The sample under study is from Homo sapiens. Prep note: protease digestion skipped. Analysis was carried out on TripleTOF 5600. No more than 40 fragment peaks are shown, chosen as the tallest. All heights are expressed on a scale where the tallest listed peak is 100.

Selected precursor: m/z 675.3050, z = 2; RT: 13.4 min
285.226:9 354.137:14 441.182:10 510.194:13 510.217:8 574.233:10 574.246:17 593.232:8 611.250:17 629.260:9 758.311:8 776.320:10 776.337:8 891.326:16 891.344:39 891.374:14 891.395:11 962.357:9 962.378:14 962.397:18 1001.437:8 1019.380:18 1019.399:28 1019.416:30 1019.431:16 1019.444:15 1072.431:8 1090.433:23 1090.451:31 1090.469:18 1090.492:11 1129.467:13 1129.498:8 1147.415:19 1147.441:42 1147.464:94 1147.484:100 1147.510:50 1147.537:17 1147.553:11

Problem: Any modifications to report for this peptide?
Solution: None to report.

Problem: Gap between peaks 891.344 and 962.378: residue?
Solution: Gap of 71.034 observed, consistent with residue mass 71.037 for alanine (A).

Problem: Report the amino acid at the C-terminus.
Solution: The residue is alanine (A).

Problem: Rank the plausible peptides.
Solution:
  DTHSSTFDAGAGIA, 99%

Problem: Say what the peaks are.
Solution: 354.137 -> b3, 629.260 -> b6, 776.320 -> b7, 891.344 -> b8, 962.378 -> b9, 1019.399 -> b10, 510.217 -> b10^2+, 1090.451 -> b11, 1147.464 -> b12, 574.233 -> b12^2+, 510.194 -> b5-H2O, 611.250 -> b6-H2O, 758.311 -> b7-H2O, 1072.431 -> b11-H2O, 1129.467 -> b12-H2O

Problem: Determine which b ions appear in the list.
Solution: b3, b6, b7, b8, b9, b10, b11 and b12.

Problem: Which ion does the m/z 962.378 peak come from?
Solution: Ion b9 is the peak at m/z 962.378: the first 9 residues (DTHSSTFDA), charge 1+.

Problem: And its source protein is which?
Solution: Glyceraldehyde-3-phosphate dehydrogenase (GAPDH, P04406), residues 289 to 302.

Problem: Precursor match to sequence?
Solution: The error is +4.4 ppm relative to the theoretical m/z of 675.3020.